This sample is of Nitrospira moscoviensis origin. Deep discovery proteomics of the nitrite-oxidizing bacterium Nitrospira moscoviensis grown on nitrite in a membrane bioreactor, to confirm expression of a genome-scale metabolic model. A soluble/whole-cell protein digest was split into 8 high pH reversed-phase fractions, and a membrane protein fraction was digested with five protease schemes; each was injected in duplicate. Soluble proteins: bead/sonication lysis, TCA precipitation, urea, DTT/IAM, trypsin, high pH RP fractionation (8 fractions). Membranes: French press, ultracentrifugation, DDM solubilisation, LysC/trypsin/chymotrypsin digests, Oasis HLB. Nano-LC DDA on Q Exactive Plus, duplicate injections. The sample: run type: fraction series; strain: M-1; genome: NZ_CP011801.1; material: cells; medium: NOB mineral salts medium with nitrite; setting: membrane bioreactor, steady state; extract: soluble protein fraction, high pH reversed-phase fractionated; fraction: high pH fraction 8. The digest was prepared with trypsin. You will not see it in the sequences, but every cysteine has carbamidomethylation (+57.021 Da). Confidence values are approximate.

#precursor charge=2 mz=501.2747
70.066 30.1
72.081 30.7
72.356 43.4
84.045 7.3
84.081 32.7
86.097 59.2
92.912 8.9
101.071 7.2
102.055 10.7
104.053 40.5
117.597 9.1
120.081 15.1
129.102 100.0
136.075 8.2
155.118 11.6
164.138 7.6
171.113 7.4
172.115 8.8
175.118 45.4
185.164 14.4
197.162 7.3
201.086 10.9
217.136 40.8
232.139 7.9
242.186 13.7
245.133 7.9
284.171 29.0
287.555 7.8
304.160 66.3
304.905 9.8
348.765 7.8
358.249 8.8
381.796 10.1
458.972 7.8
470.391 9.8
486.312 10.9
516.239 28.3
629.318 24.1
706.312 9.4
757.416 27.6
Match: MLKLPDER, probability 99%
Modified residues: none
Formula: C43H76N12O13S
Calculated monoisotopic mass: 1000.5376 Da
Mass error: -2.7 ppm
Backbone bonds with an ion: 5 of 7
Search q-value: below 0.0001
Protein: Lon protease (lon, A0A0K2GGH6)
Location: 90-97
Protein's organism: Nitrospira moscoviensis
Residues the ladder does not order: M1-L2, P5-D6
Peaks accounted for:
70.066 30.1 Imm-P
72.081 30.7 ?
72.356 43.4 ?
84.045 7.3 Imm-E-H2O
84.081 32.7 Imm-K-NH3
86.097 59.2 Imm-L/I
92.912 8.9 ?
101.071 7.2 ?
102.055 10.7 Imm-E
104.053 40.5 Imm-M
117.597 9.1 ?
120.081 15.1 ?
129.102 100.0 ?
136.075 8.2 ?
155.118 11.6 ?
164.138 7.6 ?
171.113 7.4 ?
172.115 8.8 ?
175.118 45.4 y1
185.164 14.4 ?
197.162 7.3 ?
201.086 10.9 ?
217.136 40.8 a2
232.139 7.9 ?
242.186 13.7 LK internal
245.133 7.9 b2
284.171 29.0 ?
287.555 7.8 ?
304.160 66.3 y2
304.905 9.8 ?
348.765 7.8 ?
358.249 8.8 ?
381.796 10.1 ?
458.972 7.8 ?
470.391 9.8 ?
486.312 10.9 b4
516.239 28.3 y4
629.318 24.1 y5
706.312 9.4 ?
757.416 27.6 y6